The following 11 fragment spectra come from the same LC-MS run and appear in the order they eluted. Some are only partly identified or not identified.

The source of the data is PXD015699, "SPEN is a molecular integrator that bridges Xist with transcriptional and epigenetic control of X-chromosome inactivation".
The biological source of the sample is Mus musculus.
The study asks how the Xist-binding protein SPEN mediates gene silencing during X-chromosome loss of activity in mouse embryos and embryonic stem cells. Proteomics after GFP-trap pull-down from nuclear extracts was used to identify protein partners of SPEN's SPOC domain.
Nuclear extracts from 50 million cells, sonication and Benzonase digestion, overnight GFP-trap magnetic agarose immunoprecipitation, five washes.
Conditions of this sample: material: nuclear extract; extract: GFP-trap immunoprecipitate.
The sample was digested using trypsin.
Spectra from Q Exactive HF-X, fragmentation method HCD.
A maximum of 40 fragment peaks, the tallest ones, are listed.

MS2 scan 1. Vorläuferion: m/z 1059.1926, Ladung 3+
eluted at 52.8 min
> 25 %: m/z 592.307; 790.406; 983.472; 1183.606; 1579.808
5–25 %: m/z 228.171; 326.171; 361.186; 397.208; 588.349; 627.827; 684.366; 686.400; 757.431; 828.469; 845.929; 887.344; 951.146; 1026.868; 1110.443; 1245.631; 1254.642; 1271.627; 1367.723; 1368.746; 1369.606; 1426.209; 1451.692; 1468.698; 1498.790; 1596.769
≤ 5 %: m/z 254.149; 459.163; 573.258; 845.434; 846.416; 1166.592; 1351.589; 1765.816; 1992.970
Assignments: b2 at 228.171, PDL internal at 326.171, PDLA internal at 397.208, PPPS[Phospho] internal at 459.163, b6-H3PO4 at 588.349, y11++ at 592.307, y12++ at 627.827, y13++ at 684.366, y6 at 686.400, y7 at 757.431, y15++ at 790.406, y8 at 828.469, y16-H2O++ at 845.434, y16-NH3++ at 845.929, y28+++ at 983.472, y11 at 1183.606, y24++ at 1245.631, y12 at 1254.642, y13 at 1367.723, b14-NH3 at 1451.692, b14 at 1468.698, b15-H3PO4 at 1498.790, y15 at 1579.808, b15 at 1596.769, b19 at 1992.970
Putative peptide: VKPPPS[Phospho]PTTEGPSLQPDLAPEEAAGTQRPK (0.80)

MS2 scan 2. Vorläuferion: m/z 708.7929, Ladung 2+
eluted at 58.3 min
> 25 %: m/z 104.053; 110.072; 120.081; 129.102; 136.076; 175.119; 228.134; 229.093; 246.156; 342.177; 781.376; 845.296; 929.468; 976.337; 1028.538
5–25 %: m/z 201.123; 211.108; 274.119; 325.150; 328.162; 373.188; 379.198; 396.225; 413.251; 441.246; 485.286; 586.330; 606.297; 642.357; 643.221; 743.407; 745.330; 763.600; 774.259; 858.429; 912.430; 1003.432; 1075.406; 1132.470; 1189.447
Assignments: imm M at 104.053, y1-H2O at 129.102, imm Y at 136.076, b2-NH3 at 211.108, b2 at 228.134, NN internal at 229.093, b3-NH3 at 325.150, NNV internal at 328.162, b3 at 342.177, a4 at 413.251, b4 at 441.246, y6 at 774.259, y7 at 845.296, y8 at 976.337, y9 at 1075.406, y10 at 1189.447
Putative peptide: INNVMAM[Oxidation]CE[Dehydrated]YCK (0.35)

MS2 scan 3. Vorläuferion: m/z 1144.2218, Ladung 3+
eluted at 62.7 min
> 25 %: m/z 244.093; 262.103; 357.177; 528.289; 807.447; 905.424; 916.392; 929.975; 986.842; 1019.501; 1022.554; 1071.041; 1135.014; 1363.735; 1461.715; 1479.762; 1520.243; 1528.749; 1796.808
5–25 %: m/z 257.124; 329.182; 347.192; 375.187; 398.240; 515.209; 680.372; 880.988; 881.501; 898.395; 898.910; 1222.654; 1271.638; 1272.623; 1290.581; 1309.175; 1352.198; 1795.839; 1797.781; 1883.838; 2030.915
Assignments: b3-H2O at 244.093, QAG internal at 257.124, b3 at 262.103, a4 at 347.192, b4-H2O at 357.177, b4 at 375.187, PATK internal at 398.240, PSASGD internal at 515.209, y5 at 528.289, y8-H3PO4 at 807.447, y18-H3PO4++ at 880.988, y8 at 905.424, y18++ at 929.975, y21++ at 1071.041, y25-H3PO4++ at 1222.654, y25++ at 1271.638, b14 at 1290.581, y28-H3PO4++ at 1352.198, y14-H3PO4 at 1363.735, y14 at 1461.715, y31-H3PO4++ at 1479.762, y31++ at 1528.749
Putative peptide: SSSLPSASGDSSNLPNAPATKPSIASTPLS[Phospho]PQAGR (0.85)
Calculated mass: 3429.6413 Da

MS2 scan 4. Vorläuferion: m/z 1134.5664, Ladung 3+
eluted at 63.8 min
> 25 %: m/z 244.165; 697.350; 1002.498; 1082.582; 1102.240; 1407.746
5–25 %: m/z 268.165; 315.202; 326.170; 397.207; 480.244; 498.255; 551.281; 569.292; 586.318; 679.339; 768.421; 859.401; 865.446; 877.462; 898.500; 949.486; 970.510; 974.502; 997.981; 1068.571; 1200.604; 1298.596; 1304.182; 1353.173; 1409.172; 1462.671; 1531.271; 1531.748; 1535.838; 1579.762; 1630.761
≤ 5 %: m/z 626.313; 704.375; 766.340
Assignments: y2 at 244.165, b3 at 268.165, y3 at 315.202, PVE internal at 326.170, b4 at 397.207, b5-H2O at 480.244, b5 at 498.255, b6-H2O at 551.281, b6 at 569.292, PVETAQ internal at 626.313, b7-H2O at 679.339, b7 at 697.350, y14++ at 704.375, y15++ at 768.421, b17-H2O++ at 859.401, b9 at 865.446, y17++ at 877.462, y9 at 898.500, y19++ at 970.510, a10 at 974.502, b19++ at 997.981, b10 at 1002.498, y21++ at 1068.571, y11 at 1082.582, y23++ at 1200.604, y26-H3PO4++ at 1304.182, y26++ at 1353.173, y14 at 1407.746, b14 at 1462.671, y15 at 1535.838, b31++ at 1579.762, b16-H2O at 1630.761
Putative peptide: APVETAQPAHPS[Phospho]PVSVSMKPDLPSPLSSQAAPK (0.99)
Calculated mass: 3400.6738 Da

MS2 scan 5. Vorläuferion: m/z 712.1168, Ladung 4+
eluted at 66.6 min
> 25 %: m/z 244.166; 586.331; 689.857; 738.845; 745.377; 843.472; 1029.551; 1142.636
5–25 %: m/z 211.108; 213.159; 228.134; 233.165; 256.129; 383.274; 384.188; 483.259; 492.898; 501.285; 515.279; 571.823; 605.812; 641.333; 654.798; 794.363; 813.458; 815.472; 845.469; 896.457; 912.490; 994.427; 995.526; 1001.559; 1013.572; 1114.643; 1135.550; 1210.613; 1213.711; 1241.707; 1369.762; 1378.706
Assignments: IV internal at 213.159, VQ internal at 228.134, y2 at 244.166, PAS internal at 256.129, b3 at 383.274, QPAS internal at 384.188, PASGAV internal at 483.259, y15+++ at 492.898, b8++ at 515.279, b9++ at 571.823, y13-H3PO4++ at 605.812, y14-H3PO4++ at 641.333, y13++ at 654.798, y15-H3PO4++ at 689.857, y15++ at 738.845, y16-NH3++ at 794.363, a7 at 815.472, b7 at 843.472, y9-H3PO4 at 896.457, y9 at 994.427, y10-H3PO4 at 995.526, a8 at 1001.559, b8 at 1029.551, a9 at 1114.643, b9 at 1142.636, y13-H3PO4 at 1210.613, a10 at 1213.711, b10 at 1241.707, b11 at 1369.762, y15-H3PO4 at 1378.706
Putative peptide: LIRPEYAWIVQPASGAVSDRPGAS[Phospho]PK (0.80) / LIRPEYAWIVQPASGAVS[Phospho]DRPGASPK (0.10)
Positional isomers that this scan does not fully resolve.

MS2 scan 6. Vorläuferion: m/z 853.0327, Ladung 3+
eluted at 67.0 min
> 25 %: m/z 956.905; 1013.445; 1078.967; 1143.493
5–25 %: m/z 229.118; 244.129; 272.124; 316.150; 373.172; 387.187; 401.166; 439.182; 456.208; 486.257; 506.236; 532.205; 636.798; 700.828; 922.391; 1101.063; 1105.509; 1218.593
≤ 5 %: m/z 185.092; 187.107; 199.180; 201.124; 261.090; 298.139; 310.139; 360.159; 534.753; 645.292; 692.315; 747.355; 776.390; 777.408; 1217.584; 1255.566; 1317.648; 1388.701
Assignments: VE-CO internal at 201.124, VE internal at 229.118, a3 at 244.129, EM internal at 261.090, b3 at 272.124, VEM internal at 360.159, a4 at 373.172, b4 at 401.166, y4-NH3 at 506.236, b5 at 532.205, b6 at 645.292, y18++ at 956.905, y19++ at 1013.445, y20++ at 1078.967, y21++ at 1143.493
Putative peptide: GDVEMLCGGPPCQGFS[Dehydrated]GM[Oxidation]NRFNSR (0.25) / GDVEMLCGGPPCQGFSGM[Oxidation]NRFNS[Dehydrated]R (0.10)
Positional isomers that this scan does not fully resolve.

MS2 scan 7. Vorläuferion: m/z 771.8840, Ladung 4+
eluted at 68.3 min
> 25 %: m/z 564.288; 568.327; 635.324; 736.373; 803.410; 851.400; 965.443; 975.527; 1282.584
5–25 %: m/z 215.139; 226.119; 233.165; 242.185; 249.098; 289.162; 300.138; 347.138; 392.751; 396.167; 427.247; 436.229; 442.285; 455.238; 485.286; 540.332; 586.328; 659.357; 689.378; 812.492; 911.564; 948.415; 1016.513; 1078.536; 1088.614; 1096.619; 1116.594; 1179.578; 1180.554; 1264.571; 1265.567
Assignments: TL internal at 215.139, b2-H2O at 226.119, IK internal at 242.185, y2 at 289.162, PVC internal at 300.138, y3 at 436.229, y4 at 564.288, y5 at 635.324, b11++ at 659.357, y6 at 736.373, b14++ at 803.410, b7 at 812.492, y7 at 851.400, b8 at 911.564, y8-NH3 at 948.415, y8 at 965.443, y9 at 1078.536, y10 at 1179.578, y11-H2O at 1264.571, y11-NH3 at 1265.567, y11 at 1282.584
Putative peptide: KDIKDLVVYENSSNPVCTLNDTAQFNR picked at isotope +1 (0.99)
Calculated mass: 3082.5030 Da

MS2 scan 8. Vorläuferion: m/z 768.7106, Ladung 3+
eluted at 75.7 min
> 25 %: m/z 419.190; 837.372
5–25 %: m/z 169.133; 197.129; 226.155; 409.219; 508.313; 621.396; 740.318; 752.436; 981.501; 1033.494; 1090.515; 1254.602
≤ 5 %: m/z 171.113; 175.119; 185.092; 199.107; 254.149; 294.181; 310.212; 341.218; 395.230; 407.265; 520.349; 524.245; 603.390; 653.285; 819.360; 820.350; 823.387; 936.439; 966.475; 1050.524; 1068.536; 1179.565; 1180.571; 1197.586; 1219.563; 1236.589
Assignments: PV-CO internal at 169.133, a2 at 171.113, y1 at 175.119, PS internal at 185.092, PV internal at 197.129, b2 at 199.107, PPV internal at 294.181, PVL internal at 310.212, b4 at 395.230, PPVL internal at 407.265, y3 at 409.219, y7++ at 419.190, b5 at 508.313, PPVLI internal at 520.349, y4 at 524.245, b6-H2O at 603.390, b6 at 621.396, y5 at 653.285, y6 at 740.318, b7 at 752.436, y7-H2O at 819.360, y7-NH3 at 820.350, y7 at 837.372, y8 at 936.439, b9 at 981.501, b10-H2O at 1050.524, b10 at 1068.536, b11-H2O at 1179.565, b11-H2O iso1 at 1180.571, b11 at 1197.586, b12-H2O at 1236.589, b12 at 1254.602
Putative peptide: TPPVLIMNDSEGP[Oxidation]VPSEDFSR picked at isotope +1 (0.75) / TPPVLIM[Oxidation]NDSEGPVPSEDFSR picked at isotope +1 (0.15)
Positional isomers that this scan does not fully resolve.

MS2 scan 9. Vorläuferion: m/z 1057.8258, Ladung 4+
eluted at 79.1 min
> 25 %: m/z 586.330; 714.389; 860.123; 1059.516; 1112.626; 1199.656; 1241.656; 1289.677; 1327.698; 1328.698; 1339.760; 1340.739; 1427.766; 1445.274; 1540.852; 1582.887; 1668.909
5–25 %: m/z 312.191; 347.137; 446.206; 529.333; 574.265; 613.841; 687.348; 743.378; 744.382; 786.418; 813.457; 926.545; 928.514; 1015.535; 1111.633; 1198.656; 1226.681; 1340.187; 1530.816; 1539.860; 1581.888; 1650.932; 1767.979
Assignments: none made
Putative peptide: no peptide assigned

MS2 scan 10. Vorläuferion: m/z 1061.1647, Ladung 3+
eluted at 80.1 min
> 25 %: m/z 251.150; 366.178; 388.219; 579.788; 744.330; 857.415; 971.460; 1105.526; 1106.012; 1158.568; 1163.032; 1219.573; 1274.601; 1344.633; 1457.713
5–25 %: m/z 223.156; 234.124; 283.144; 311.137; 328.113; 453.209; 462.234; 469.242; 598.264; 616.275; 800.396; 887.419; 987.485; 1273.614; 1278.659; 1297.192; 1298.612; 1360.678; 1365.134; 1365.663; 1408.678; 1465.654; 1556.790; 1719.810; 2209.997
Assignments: a2 at 223.156, b2 at 251.150, PDD internal at 328.113, b3 at 366.178, b4 at 453.209, y3 at 462.234, y8++ at 579.788, b5-H2O at 598.264, b5 at 616.275, b6 at 744.330, b7 at 857.415, b8 at 971.460, y8 at 1158.568, y20-NH3++ at 1274.601, y10 at 1344.633, y11 at 1457.713, y23++ at 1465.654, y12 at 1556.790
Putative peptide: LHDSYQLNPDDYYVLADPWRQEWEK picked at isotope +1 (0.99)
Calculated mass: 3179.4625 Da

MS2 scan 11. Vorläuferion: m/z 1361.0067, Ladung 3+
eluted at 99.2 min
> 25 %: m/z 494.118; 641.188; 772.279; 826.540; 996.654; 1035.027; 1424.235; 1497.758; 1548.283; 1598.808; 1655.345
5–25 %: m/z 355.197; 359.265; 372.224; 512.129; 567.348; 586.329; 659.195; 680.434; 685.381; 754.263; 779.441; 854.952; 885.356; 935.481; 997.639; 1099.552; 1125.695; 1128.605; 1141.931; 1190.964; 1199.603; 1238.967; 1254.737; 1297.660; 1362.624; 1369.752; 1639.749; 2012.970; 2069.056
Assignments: PEK internal at 355.197, y3 at 359.265, b5-H2O at 494.118, b5 at 512.129, PEKLV internal at 567.348, b6-H2O at 641.188, b6 at 659.195, PEKLVI internal at 680.434, y12++ at 685.381, b7-H2O at 754.263, b7 at 772.279, y7 at 826.540, y15-NH3++ at 854.952, b8 at 885.356, y9 at 996.654, y18++ at 1035.027, y19++ at 1099.552, y10 at 1125.695, y21++ at 1199.603, y11 at 1254.737, y23++ at 1297.660, y12 at 1369.752, y25++ at 1424.235, y26++ at 1497.758, y27++ at 1548.283, y28++ at 1598.808, y29++ at 1655.345, b18 at 2012.970, y18 at 2069.056
Putative peptide: C[Trioxidation]SEGSFLLTTFPRPVTVEPMDQLDDEEGLPEKLVIK (0.35)